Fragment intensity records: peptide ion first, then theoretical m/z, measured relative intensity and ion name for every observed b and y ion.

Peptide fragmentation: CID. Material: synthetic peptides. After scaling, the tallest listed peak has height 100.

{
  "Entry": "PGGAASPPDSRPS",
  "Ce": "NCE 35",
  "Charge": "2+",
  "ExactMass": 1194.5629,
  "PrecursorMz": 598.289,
  "peak_mz": [203.103,212.103,283.140,329.661,354.177,359.204,378.188,421.704,441.209,446.236,497.241,521.252,538.262,545.767,549.762,561.263,635.315,658.315,750.342,755.368,837.374,842.400,913.437,984.474,993.475,1041.496,1090.528,1098.517],
  "int": [1,5,9,1,12,1,4,1,22,29,3,1,3,5,1,3,1,7,18,100,1,36,14,1,2,3,1,2],
  "ann": ["y2","b3","b4","y6(2+)","b5","y3","y7(2+)","y8(2+)","b6","y4","b11(2+)","y11(2+)","b7","b12(2+)","y12(2+)","y5","b8","y6","b9","y7","b10","y8","y9","y10","b11","y11","b12","y12"]
}

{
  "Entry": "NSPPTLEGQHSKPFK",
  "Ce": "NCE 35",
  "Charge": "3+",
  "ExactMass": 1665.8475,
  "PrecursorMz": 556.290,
  "peak_mz": [196.121,202.082,260.168,294.181,299.135,372.214,391.234,396.188,436.243,464.754,497.235,519.329,529.275,531.254,574.770,585.817,606.361,610.320,636.341,638.818,684.867,687.344,743.420,928.500,1057.542],
  "int": [1,26,1,1,3,1,3,1,2,13,1,3,15,3,1,5,1,1,8,2,100,3,6,1,1],
  "ann": ["y3(2+)","b2","y4(2+)","y2","b3","y6(2+)","y3","b4","y7(2+)","y8(2+)","b5","y4","y9(2+)","b10(2+)","b11(2+)","y10(2+)","y5","b6","y11(2+)","b12(2+)","y12(2+)","b13(2+)","y6","y8","y9"]
}

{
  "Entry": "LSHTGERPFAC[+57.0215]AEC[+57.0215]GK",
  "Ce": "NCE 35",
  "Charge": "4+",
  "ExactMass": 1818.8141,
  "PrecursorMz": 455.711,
  "peak_mz": [147.113,169.595,201.123,204.134,220.119,247.107,261.137,282.626,313.151,338.182,342.510,362.641,364.165,366.189,391.201,398.160,399.183,419.533,439.230,439.728,442.197,443.212,461.204,471.694,486.226,493.208,494.887,496.251,513.262,520.220,540.573,548.780,558.577,564.245,569.584,628.796,664.314,724.275,728.836,741.827,781.395,795.312],
  "int": [1,1,3,4,1,3,1,11,1,1,3,24,24,16,2,6,1,34,7,7,5,13,1,1,11,57,5,3,27,1,7,100,10,85,32,65,18,7,3,1,2,1],
  "ann": ["y1","b3(2+)","b2","y2","b4(2+)","y4(2+)","b7(3+)","y5(2+)","b6(2+)","b3","b9(3+)","y6(2+)","y3","b10(3+)","b7(2+)","y7(2+)","y10(3+)","b11(3+)","b4","b8(2+)","y11(3+)","b12(3+)","y12(3+)","y8(2+)","b13(3+)","y4","y13(3+)","b5","b9(2+)","y9(2+)","y14(3+)","b10(2+)","b15(3+)","y5","y15(3+)","b11(2+)","b12(2+)","y6","b13(2+)","y13(2+)","b7","y7"]
}

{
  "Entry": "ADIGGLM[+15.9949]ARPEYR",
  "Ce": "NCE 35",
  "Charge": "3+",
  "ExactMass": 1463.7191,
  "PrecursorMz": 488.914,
  "peak_mz": [175.119,187.071,282.642,300.155,338.182,357.177,360.693,396.212,414.198,451.232,467.225,469.729,499.758,526.271,527.282,554.782,564.278,564.279,583.293,639.835,645.811,674.318,697.348,745.355,901.456],
  "int": [1,4,1,7,1,5,1,4,1,6,1,7,1,7,2,29,6,6,100,45,1,1,4,1,1],
  "ann": ["y1","b2","y4(2+)","b3","y2","b4","y5(2+)","y6(2+)","b5","b9(2+)","y3","y7(2+)","b10(2+)","y8(2+)","b6","y9(2+)","y4","b11(2+)","y10(2+)","y11(2+)","b12(2+)","b7","y12(2+)","b8","b9"]
}